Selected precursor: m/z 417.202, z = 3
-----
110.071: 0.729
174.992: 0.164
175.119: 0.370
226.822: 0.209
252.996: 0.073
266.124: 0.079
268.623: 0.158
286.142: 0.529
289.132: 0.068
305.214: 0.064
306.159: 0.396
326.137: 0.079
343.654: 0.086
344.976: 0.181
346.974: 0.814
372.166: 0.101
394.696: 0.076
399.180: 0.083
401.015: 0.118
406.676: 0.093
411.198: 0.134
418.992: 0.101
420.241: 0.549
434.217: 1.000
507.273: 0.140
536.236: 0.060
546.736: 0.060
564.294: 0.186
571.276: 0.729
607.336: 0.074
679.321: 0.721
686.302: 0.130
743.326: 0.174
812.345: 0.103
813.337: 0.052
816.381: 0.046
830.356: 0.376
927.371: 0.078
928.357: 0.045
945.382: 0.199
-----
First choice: [TMTpro]-DSGDHQMR (0.99)
Mods: a TMTpro tag on the N-terminus
Molecular formula: C43[13C]7H81N15[15N]2O18S
Intensity explained: 73%
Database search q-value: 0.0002
Neutral mass: 1248.584 Da
Peak assignments: 175.12 (y1 +R); 306.16 (y2 +M); 434.22 (y3 +Q); 571.28 (y4 +H); 286.14 (y4++); 686.30 (y5 +D); 343.65 (y5++); 743.33 (y6 +G); 372.17 (y6++); 830.36 (y7 +S); 420.24 (b1 +[TMTpro]-D); 507.27 (b2 +S); 564.29 (b3 +G); 679.32 (b4 +D); 816.38 (b5 +H); 289.13 (y2-NH3); 812.35 (y7-H2O); 813.34 (y7-NH3); 406.68 (y7-H2O++); 411.20 (parent-H2O+++); 266.12 (int. HQ); 110.07 (Imm-H); 305.21 (whole tag)

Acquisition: Proteins were cut into peptides with trypsin. The experiment used Orbitrap Fusion Lumos as its mass spectrometer.